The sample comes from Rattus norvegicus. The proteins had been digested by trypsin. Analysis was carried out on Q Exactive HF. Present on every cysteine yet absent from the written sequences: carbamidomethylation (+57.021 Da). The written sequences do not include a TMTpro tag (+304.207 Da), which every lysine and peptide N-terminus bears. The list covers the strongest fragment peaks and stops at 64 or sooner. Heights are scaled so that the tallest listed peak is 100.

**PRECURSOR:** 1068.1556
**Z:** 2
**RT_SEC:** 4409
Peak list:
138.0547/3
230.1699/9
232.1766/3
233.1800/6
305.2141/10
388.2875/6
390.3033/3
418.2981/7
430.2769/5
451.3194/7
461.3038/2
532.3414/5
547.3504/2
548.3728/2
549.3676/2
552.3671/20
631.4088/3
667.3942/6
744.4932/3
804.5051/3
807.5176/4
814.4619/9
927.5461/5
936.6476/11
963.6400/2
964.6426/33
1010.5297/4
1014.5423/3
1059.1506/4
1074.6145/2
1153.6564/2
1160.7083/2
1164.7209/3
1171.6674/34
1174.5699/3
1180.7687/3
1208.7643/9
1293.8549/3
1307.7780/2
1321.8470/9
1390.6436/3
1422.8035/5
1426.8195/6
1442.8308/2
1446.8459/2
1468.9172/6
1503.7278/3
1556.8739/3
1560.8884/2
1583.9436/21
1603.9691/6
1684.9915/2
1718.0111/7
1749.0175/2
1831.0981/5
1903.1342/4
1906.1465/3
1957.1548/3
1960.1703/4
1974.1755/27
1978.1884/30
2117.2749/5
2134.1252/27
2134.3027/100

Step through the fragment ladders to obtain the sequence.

Since the precursor at m/z 1068.1556 has charge 2+, its neutral mass is 2134.297 Da.

y series (read from the C-terminus; start 19.018, water plus a proton):
y1 451.3194: +432.3016 = K(+304.21)
y2 552.3671: +101.0477 = T
y3 667.3942: +115.0271 = D
y4 814.4619: +147.0677 = F
y5 927.5461: +113.0842 = L/I
y6 1074.6145: +147.0684 = F
y7 1171.6674: +97.0529 = P
y8 1603.9691: +432.3017 = K(+304.21)
y9 1718.0111: +114.0420 = N
Taking the last y ion from MH+ leaves 417.29 = L/I with the terminal +304.21

The b ions, taken from the N-terminus, build up from a proton (1.007):
b1 418.2981: +417.2908 = L/I with the terminal +304.21
b2 532.3414: +114.0433 = N
b3 964.6426: +432.3012 = K(+304.21)
b5 1208.7643: +244.1217 = a gap, perhaps F + P, or L/I + M
b6 1321.8470: +113.0827 = L/I
b7 1468.9172: +147.0702 = F
b8 1583.9436: +115.0264 = D
b9 1684.9915: +101.0479 = T
The last b ion falls 432.30 short of MH+ minus water, which corresponds to K(+304.21)

The matched sequence, LNKPFLFDTK, has a theoretical mass of 2134.297 Da. Note that the steps do not separate L from I.

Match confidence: 99%
Explained peaks: y7 (1171.6674) | b3 (964.6426) | b8 (1583.9436) | y2 (552.3671) | a3 (936.6476) | intact tag (305.2141) | b6 (1321.8470) | y4 (814.4619) | b5 (1208.7643) | b1 (418.2981) | y9 (1718.0111) | y1 (451.3194) | y3 (667.3942) | y8 (1603.9691) | b7 (1468.9172) | b2 (532.3414) | y5 (927.5461) | p-H2O^2 (1059.1506) | a1 (390.3033) | a5 (1180.7687) | a6 (1293.8549) | y6 (1074.6145) | b9 (1684.9915) | y7-H2O (1153.6564)